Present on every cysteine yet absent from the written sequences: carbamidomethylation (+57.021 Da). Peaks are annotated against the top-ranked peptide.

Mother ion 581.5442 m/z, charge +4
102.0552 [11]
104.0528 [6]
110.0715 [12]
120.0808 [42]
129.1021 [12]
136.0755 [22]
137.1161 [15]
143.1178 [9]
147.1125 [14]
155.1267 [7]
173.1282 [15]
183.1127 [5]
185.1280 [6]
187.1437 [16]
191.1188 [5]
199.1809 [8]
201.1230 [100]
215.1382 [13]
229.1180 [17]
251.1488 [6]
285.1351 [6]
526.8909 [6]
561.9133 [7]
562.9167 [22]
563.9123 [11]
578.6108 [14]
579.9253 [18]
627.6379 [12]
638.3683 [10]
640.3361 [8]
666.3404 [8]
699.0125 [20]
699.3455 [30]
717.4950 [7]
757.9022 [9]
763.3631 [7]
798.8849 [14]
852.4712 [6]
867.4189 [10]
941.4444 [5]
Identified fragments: 147.11 (y1 +K), 666.34 (y6), 640.34 (y11++), 763.36 (y13++ +MD), 798.88 (y14++ +A), 867.42 (y15++ +H), 578.61 (y15+++), 627.64 (y16+++ +F), 699.01 (y18+++ +TL), 229.12 (b2 +DI), 129.10 (y1-H2O), 201.12 (a2), 185.13 (int. LA), 187.14 (int. IT-CO), 215.14 (int. IT), 285.14 (int. FH), 104.05 (immonium M), 110.07 (immonium H), 120.08 (immonium F), 136.08 (immonium Y), 699.35 (y18+++ isotope)
Proposed peptide: DITLFHAMDTLQRN[+0.9840]GYDLAK
Reliability: fairly confident
Close rivals: DITLFHAMDTLQ[+0.9840]RNGYDLAK (doubtful)
Formula: C102H159N27O33S | Calculated monoisotopic mass: 2322.1314 Da | Error: +7.0 ppm | Backbone bonds with an ion: 8 of 19 | Protein match: Metastasis-associated protein MTA2 (MTA2, O94776) | Taxon: Homo sapiens | Observed mass: 2322.148 Da | Order not shown by the fragments: D1-I2, T3-L4, M8-D9, T10-N14, G15-A19

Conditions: Organism: Homo sapiens. The sample: material: prostate tissue (FFPE radical prostatectomy); extract: whole cell protein extract, SAX fractionated; method: Super-SILAC spike-in reference, Q Exactive. Digestion enzyme: trypsin. Fragmentation mode: HCD.